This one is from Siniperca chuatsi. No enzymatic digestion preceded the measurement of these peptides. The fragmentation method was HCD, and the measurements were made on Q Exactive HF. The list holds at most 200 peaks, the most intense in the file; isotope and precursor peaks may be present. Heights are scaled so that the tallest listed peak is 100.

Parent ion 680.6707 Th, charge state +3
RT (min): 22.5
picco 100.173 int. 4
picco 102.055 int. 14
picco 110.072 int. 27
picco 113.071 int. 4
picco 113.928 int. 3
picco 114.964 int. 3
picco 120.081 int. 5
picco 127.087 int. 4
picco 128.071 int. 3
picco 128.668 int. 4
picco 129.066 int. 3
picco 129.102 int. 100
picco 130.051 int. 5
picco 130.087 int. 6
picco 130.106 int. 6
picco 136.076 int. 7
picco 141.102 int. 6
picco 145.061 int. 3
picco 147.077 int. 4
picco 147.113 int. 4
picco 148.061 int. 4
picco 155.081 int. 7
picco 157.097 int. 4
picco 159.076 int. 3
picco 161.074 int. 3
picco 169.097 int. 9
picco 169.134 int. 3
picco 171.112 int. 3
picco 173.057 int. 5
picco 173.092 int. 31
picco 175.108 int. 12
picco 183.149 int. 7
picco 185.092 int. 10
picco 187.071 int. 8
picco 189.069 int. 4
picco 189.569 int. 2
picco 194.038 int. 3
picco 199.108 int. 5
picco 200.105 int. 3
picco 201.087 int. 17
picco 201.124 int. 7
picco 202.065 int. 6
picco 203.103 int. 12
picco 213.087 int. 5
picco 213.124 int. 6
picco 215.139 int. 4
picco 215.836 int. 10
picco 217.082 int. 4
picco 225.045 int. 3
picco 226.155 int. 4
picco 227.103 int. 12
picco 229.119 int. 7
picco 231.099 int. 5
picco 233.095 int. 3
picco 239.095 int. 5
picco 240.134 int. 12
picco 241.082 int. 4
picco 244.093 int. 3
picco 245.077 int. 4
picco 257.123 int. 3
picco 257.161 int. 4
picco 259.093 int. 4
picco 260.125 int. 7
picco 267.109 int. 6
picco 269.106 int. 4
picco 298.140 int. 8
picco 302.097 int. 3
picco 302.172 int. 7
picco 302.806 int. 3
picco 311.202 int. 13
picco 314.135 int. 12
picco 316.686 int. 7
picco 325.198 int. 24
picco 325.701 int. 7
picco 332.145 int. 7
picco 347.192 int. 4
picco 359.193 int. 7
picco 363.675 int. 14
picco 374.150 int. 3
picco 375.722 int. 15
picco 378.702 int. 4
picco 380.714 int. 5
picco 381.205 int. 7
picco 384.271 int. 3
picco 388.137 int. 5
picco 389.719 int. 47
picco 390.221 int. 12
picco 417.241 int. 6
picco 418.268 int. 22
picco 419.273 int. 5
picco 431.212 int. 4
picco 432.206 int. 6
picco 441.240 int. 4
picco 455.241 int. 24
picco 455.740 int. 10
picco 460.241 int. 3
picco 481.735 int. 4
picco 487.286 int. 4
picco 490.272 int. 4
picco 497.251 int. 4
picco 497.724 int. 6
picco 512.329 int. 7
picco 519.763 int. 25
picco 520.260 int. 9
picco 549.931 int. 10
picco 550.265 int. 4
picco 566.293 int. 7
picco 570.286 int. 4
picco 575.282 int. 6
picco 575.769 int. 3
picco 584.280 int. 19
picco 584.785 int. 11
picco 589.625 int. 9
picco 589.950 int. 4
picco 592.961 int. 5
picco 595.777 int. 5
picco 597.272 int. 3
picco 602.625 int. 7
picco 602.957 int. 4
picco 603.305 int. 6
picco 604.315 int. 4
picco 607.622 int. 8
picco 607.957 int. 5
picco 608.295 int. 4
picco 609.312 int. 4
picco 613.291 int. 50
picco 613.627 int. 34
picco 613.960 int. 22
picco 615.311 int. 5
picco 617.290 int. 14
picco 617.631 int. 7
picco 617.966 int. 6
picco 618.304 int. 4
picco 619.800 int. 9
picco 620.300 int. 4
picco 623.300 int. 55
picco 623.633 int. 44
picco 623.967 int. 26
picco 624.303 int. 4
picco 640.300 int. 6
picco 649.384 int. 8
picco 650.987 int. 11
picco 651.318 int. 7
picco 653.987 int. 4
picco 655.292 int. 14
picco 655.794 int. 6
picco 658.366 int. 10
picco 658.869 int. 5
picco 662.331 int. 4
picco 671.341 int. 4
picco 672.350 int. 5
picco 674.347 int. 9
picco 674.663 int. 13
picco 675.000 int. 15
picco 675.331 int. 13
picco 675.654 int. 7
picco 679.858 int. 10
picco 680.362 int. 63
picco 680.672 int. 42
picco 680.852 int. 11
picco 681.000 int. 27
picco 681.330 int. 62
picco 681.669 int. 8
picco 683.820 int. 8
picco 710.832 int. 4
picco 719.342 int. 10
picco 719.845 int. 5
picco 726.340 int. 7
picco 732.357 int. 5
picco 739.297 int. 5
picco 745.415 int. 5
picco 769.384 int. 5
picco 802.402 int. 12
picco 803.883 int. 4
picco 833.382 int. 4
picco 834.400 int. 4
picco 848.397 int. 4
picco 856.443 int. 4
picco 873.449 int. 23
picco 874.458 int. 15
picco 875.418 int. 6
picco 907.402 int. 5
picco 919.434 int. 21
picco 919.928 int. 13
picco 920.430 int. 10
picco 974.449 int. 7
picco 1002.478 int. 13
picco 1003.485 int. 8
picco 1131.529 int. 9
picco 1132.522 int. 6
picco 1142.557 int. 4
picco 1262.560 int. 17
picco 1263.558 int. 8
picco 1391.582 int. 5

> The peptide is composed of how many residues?
Length: 17 residues.

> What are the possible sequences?
* RKVQHEMEEAQERADIA, 0.99

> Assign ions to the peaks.
674.347 [y6]; 802.402 [y7 +Q]; 873.449 [y8 +A]; 1002.478 [y9 +E]; 1131.529 [y10 +E]; 1262.560 [y11 +M]; 384.271 [b3 +RKV]; 512.329 [b4 +Q]; 649.384 [b5 +H]; 325.198 [b5++]; 389.719 [b6++ +E]; 455.241 [b7++ +M]; 519.763 [b8++ +E]; 584.280 [b9++ +E]; 619.800 [b10++ +A]; 683.820 [b11++ +Q]; 919.434 [b15++]; 316.686 [b5-NH3++]; 380.714 [b6-H2O++]; 381.205 [b6-NH3++]; 575.282 [b9-H2O++]; 575.769 [b9-NH3++]; 674.663 [parent-H2O+++]; 680.672 [parent+++]; 102.055 [imm(E)]; 110.072 [imm(H)]; 325.701 [b5++ 13C]; 390.221 [b6++ 13C]; 455.740 [b7++ 13C]; 584.785 [b9++ 13C]; 620.300 [b10++ 13C]; 675.000 [parent-H2O+++ 13C]; 675.331 [parent-H2O+++ 13C2]; 874.458 [y8 13C]; 919.928 [b15++ 13C]; 920.430 [b15++ 13C2]; 1003.485 [y9 13C]; 1263.558 [y11 13C]